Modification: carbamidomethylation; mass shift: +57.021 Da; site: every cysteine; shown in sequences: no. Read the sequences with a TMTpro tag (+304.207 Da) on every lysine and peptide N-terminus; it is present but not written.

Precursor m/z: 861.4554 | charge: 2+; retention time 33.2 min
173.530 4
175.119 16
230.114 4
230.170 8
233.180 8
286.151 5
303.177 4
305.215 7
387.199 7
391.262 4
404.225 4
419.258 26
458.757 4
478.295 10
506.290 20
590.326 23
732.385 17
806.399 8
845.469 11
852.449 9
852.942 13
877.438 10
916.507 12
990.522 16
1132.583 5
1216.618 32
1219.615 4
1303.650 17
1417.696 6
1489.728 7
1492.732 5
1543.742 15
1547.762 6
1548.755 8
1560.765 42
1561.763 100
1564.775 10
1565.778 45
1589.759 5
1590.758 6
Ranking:
#1 NSPELASESVTQR (confidence 0.99)
Formula: C65[13C]7H121N19[15N]2O27; Calculated monoisotopic mass: 1720.8916 Da; Share of listed intensity explained: 51%; Backbone bonds with an ion: 10 of 12; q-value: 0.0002; Precursor neutral mass: 1720.896 Da
Explained peaks: 1216.618 [y11] | 419.258 [b1] | 590.326 [y5] | 506.290 [b2] | 1303.650 [y12] | 732.385 [b4] | 990.522 [y9] | 175.119 [y1] | 852.942 [prec-NH3++] | 916.507 [b6] | 845.469 [b5] | 877.438 [y8] | 478.295 [a2] | 852.449 [prec-H2O++] | 806.399 [y7] | 387.199 [y3-NH3] | 305.215 [cleaved tag] | 1132.583 [b8] | 286.151 [y2-NH3] | 404.225 [y3] | 391.262 [a1] | 1219.615 [b9] | 230.114 [TQ internal] | 303.177 [y2]

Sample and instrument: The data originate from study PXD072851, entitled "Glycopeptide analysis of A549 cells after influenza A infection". Conditions of this sample: organism: Homo sapiens; influenza A virus; strain: A549; material: cells; fraction: F13. Proteolysis: trypsin. The data were collected using HCD fragmentation.